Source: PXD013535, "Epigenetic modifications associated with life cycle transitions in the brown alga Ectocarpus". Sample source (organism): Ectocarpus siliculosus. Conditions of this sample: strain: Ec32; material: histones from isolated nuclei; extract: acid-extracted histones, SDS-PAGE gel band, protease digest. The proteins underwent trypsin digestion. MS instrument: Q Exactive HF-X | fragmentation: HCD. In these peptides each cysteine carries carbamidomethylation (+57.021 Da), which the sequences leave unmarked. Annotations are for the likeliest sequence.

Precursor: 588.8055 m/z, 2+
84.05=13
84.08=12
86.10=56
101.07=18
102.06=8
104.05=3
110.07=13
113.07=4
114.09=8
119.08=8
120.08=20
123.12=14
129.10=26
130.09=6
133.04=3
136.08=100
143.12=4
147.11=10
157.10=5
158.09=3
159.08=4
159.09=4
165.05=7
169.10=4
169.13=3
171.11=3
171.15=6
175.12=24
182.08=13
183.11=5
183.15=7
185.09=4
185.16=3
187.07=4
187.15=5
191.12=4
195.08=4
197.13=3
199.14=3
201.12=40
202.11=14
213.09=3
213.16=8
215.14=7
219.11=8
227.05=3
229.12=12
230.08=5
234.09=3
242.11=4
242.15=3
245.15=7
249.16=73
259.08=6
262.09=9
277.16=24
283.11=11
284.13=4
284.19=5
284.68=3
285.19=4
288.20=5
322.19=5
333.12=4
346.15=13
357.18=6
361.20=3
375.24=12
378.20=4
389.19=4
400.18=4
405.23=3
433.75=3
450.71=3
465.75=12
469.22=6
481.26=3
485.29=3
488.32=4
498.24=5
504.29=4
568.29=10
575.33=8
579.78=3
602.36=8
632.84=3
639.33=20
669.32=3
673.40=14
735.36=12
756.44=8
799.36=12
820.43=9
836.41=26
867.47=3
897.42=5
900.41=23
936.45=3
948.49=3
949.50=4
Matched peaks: 175.12 -> y1 +R; 288.20 -> y2 +L; 375.24 -> y3 +S; 488.32 -> y4 +I; 602.36 -> y5 +N; 673.40 -> y6 +A; 820.43 -> y7 +M(ox); 948.49 -> y8 +Q; 229.12 -> b2 +DL; 357.18 -> b3 +Q; 158.09 -> y1-NH3; 756.44 -> y7-CH4SO; 465.75 -> y8-H2O++; 201.12 -> a2; 333.12 -> int. M(ox)AN; 84.05 -> Imm-Q-NH3; 86.10 -> Imm-L/I; 101.07 -> Imm-Q; 104.05 -> Imm-M; 949.50 -> y8 M+1
Best candidate: DLQM(ox)ANISLR, 0.99
PTMs: oxidation on M4
Precursor mass error: -0.3 ppm
Share of listed intensity explained: 26%
Backbone bonds with an ion: 8 of 9
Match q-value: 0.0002
Protein: Prohibitin (Phb1, D7FVV6)
Protein positions: 83-92
Neutral mass: 1175.596 Da